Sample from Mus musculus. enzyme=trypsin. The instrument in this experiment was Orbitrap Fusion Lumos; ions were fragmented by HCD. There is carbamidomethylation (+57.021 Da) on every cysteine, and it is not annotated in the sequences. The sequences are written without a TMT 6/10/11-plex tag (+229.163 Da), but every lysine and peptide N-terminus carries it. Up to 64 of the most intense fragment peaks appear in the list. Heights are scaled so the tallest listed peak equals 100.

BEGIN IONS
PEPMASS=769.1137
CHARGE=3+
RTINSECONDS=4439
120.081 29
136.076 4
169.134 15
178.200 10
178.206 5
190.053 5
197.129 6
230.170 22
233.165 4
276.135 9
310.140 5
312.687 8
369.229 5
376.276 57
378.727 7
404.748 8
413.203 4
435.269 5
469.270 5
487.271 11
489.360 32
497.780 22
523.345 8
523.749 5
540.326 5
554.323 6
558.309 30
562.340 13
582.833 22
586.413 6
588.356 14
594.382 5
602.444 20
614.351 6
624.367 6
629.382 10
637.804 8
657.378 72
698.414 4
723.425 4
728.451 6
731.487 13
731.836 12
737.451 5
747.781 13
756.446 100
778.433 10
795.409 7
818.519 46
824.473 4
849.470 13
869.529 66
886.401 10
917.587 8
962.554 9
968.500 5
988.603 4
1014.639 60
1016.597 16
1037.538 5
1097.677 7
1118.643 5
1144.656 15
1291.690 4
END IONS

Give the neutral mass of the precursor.
Mass (neutral) 2304.319 Da, computed as (m/z − 1.00728) × 3.

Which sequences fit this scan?
AGEAVVLFQM[Oxidation]PVSELLK
Est. probability: 99%
Close rivals: -

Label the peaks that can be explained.
imm(F) = 120.081, internal PV-CO = 169.134, internal PV = 197.129, whole tag = 230.170, internal FQ = 276.135, y1 = 376.276, internal PVSE = 413.203, b3 = 487.271, y2 = 489.360, b4 = 558.309, y3 = 602.444, a5 = 629.382, b5 = 657.378, a6 = 728.451, y4 = 731.487, parent-CH4SO^3 = 747.781, b6 = 756.446, y5 = 818.519, b7 = 869.529, y6 = 917.587, a8 = 988.603, y7 = 1014.639, b8 = 1016.597, y8-CH4SO = 1097.677, b9 = 1144.656, b10 = 1291.690

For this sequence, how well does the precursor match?
That is an error of +1.0 ppm, since the calculated m/z is 769.1129.